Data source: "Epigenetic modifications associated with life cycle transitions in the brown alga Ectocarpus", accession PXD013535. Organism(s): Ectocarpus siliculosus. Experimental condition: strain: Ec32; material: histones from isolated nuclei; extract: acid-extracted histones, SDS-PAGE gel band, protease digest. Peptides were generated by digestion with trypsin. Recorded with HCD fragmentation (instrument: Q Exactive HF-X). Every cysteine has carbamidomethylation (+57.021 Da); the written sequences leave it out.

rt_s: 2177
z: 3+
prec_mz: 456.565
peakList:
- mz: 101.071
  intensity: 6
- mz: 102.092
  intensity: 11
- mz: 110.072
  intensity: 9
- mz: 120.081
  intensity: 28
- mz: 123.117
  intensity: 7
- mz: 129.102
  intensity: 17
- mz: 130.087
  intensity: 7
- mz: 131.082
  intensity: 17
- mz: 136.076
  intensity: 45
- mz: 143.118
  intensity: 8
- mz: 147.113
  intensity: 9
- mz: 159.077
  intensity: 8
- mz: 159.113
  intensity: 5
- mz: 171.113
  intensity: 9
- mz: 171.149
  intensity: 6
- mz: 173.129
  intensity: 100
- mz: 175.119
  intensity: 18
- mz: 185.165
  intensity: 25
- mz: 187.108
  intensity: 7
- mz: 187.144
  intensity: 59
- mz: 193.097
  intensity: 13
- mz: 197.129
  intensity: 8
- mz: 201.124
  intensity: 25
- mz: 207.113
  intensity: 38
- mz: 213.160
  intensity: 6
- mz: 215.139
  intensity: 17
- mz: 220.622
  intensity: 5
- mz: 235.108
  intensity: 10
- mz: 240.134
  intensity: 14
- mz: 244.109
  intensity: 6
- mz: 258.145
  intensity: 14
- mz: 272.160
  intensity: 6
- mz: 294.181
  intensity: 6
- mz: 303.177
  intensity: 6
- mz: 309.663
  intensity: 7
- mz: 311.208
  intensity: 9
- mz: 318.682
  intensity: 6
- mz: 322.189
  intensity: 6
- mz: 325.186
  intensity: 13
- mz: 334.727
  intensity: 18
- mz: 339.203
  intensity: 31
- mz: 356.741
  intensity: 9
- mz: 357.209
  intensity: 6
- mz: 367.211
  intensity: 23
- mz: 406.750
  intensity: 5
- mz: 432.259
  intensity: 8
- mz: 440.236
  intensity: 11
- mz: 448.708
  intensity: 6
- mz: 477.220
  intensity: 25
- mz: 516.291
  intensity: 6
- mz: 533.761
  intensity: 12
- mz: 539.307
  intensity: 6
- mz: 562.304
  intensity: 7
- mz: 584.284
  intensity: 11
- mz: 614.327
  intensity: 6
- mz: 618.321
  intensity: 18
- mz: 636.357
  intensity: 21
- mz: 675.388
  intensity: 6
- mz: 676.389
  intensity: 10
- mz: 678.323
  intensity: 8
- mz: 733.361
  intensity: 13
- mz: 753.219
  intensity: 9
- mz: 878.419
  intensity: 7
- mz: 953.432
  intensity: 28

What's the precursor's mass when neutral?
Take the m/z, subtract 1.00728, multiply what remains by 3, and you get 1366.673 Da.

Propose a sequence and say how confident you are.
SLTLGYDGEERK, probability 0.99

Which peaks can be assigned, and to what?
129.102: y1-H2O, 130.087: y1-NH3, 136.076: Y immonium, 147.113: y1, 173.129: a2, 201.124: b2, 272.160: TLG internal, 309.663: y5²⁺, 432.259: y3, 448.708: y7²⁺, 477.220: y8²⁺, 533.761: y9²⁺, 584.284: y10²⁺, 618.321: y5, 953.432: y8